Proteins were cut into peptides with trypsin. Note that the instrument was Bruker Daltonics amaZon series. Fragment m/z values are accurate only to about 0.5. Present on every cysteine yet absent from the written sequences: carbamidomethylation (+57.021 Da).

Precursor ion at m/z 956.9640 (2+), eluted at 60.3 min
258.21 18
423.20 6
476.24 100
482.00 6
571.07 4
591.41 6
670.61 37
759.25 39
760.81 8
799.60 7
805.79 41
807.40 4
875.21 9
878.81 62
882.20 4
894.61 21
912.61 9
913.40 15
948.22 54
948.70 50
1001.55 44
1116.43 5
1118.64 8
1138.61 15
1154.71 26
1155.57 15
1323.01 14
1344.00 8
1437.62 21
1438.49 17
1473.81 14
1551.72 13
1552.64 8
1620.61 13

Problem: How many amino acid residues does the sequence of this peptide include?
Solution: It has 17 residues.

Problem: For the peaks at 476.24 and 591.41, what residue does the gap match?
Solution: The spacing of 115.17 matches aspartate (D), whose residue mass is 115.03.

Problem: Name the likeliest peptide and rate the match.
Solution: VGFHEVQDNQPADISEK
Assignment confidence: confident, 99%
Other possibilities: none close

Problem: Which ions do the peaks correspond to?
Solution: [(476.24, "y(4)"), (591.41, "y(5)"), (759.25, "y(7)"), (1001.55, "y(9)"), (1116.43, "y(10)"), (805.79, "y(14)^2"), (878.81, "y(15)^2"), (912.61, "b(8)"), (1154.71, "b(10)"), (1437.62, "b(13)"), (258.21, "y(2)-H2O"), (423.20, "b(4)-H2O"), (894.61, "b(8)-H2O"), (1620.61, "b(15)-NH3"), (948.22, "precursor-H2O^2"), (1155.57, "b(10) M+1"), (1438.49, "b(13) M+1")]